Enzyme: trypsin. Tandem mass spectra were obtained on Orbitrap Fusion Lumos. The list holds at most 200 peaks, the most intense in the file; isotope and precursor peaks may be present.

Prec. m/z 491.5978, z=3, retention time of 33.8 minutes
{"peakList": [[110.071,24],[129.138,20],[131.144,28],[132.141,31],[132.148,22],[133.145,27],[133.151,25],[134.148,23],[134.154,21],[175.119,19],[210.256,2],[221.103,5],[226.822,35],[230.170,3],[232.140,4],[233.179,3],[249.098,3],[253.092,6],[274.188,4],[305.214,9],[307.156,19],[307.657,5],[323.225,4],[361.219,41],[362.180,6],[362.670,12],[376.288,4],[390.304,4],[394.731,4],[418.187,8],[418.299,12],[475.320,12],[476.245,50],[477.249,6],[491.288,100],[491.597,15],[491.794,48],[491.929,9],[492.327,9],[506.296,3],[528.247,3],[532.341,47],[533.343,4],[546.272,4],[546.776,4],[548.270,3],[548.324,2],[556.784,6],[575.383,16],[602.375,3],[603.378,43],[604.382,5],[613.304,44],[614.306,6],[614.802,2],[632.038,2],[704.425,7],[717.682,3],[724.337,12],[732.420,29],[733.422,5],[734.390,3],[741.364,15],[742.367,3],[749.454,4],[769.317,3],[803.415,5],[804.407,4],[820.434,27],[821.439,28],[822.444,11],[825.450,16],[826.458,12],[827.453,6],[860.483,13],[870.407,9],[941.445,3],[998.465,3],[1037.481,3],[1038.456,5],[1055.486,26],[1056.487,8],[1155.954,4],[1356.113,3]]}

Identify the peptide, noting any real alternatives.
[TMTpro]-LGGAQ[Deamidated]QHDSVR 99%

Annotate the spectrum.
110.071: imm. H
129.138: tag reporter
131.144: tag reporter
132.141: tag reporter
132.148: tag reporter
133.145: tag reporter
133.151: tag reporter
134.148: tag reporter
134.154: tag reporter
175.119: y1
253.092: internal-HD
274.188: y2
305.214: tag ion
307.156: y5^2
307.657: y5^2 isotope
361.219: y3
362.180: y6-H2O^2
362.670: y6-NH3^2
390.304: a1
418.299: b1
475.320: b2
476.245: y4
477.249: y4 isotope
491.597: parent^3
491.929: parent^3 isotope
528.247: y10^2
532.341: b3
533.343: b3 isotope
548.270: b8-NH3^2
556.784: b8^2
575.383: a4
603.378: b4
604.382: b4 isotope
613.304: y5
614.306: y5 isotope
704.425: a5
724.337: y6-NH3
732.420: b5
733.422: b5 isotope
741.364: y6
742.367: y6 isotope
860.483: b6
870.407: y7
941.445: y8
998.465: y9
1037.481: y10-H2O
1038.456: y10-NH3
1055.486: y10
1056.487: y10 isotope

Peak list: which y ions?
y1, y2, y3, y4, y5, y6, y7, y8, y9 and y10.

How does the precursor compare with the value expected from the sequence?
Expected m/z 491.5974; deviation +0.8 ppm.

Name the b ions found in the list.
b1, b2, b3, b4, b5, b6 and b8.

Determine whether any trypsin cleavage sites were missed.
None.